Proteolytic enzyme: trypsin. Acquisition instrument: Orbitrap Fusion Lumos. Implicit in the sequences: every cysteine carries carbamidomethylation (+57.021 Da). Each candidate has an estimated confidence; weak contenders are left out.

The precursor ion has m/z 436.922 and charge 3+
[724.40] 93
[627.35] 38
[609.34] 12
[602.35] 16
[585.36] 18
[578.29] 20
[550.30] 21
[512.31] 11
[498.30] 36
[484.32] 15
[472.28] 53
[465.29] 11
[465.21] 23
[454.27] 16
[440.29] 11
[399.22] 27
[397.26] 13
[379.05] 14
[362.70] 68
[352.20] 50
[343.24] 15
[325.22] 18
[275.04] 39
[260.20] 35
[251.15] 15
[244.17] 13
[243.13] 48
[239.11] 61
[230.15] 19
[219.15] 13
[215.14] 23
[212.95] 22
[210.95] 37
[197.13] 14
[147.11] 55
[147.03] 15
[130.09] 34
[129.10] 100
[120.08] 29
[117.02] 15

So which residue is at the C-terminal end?
That is lysine (K).

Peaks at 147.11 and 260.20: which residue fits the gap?
Measured gap 113.09 versus residue mass 113.08: a match to leucine or isoleucine (L/I).

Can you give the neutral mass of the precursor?
1307.744 Da, which is the difference m/z − 1.00728 multiplied by 3.

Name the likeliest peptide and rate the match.
TKLEIPETHLK - near certain, 99%

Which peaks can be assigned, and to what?
y1-H2O 129.10; y1-NH3 130.09; y1 147.11; int(LE-CO) 215.14; b2 230.15; int(TH) 239.11; int(LE) 243.13; int(HL) 251.15; y2 260.20; b3-H2O 325.22; b3 343.24; int(THL) 352.20; y6++ 362.70; y3 397.26; b4-H2O 454.27; int(PETH) 465.21; b4 472.28; int(KLEI) 484.32; y4 498.30; int(PETHL) 578.29; b5 585.36; y5-H2O 609.34; y5 627.35; y6 724.40

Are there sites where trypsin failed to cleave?
The peptide has 1, after K2.

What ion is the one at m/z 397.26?
The m/z 397.26 peak is y3, meaning the last 3 residues (HLK), charge 1+.

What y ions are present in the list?
y1, y2, y3, y4, y5 and y6.